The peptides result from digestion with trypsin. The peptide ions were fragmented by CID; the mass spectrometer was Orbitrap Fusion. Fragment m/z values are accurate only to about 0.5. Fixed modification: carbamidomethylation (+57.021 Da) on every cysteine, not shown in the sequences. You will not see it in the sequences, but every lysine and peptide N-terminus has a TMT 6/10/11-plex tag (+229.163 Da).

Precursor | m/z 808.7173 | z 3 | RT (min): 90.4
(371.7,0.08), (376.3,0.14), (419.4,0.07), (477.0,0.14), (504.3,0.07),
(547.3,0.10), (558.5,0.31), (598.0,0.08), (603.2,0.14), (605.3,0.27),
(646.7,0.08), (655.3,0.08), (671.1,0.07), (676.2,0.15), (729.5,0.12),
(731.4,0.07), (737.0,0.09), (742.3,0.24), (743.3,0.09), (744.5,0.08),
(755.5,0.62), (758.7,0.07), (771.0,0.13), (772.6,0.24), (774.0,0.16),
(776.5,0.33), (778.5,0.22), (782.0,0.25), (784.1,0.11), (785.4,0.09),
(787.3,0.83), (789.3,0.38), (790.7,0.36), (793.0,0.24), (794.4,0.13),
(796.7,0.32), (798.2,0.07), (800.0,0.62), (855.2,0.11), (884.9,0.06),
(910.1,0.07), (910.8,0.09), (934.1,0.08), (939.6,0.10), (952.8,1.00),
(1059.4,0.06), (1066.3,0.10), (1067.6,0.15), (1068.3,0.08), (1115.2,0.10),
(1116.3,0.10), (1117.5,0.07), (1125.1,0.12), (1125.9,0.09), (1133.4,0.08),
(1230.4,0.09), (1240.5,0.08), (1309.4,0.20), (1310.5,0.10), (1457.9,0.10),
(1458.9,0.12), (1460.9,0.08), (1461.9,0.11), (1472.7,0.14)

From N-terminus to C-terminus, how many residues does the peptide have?
The peptide is 18 residues long.

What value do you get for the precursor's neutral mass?
Subtract 1.00728 from the m/z and multiply the result by 3: 2423.130 Da.

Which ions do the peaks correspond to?
371.7 is y6(2+) | 419.4 is y3 | 477.0 is y8(2+) or b6(2+) | 547.3 is b3 | 558.5 is y9(2+) | 598.0 is b8(2+) | 605.3 is y5 | 655.3 is b9(2+) | 676.2 is b4 | 737.0 is y12(2+) or b10(2+) | 742.3 is y6 | 743.3 is y6 13C | 776.5 is b11-H2O(2+) | 785.4 is b11(2+) | 789.3 is b5 | 855.2 is y7 | 910.8 is b13(2+) | 939.6 is y15(2+) | 952.8 is y8 or b6 | 1068.3 is b16(2+) | 1125.9 is b17(2+) | 1309.4 is b9 | 1310.5 is b9 13C | 1472.7 is y12 or b10

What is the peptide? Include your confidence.
1) MADELYNQDYPIHSVEDR (confidence 99%)

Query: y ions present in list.
y3, y5, y6, y7, y9 and y15.

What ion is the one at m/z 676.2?
The identity of the m/z 676.2 peak is b4: the first 4 residues (MADE), charge 1+.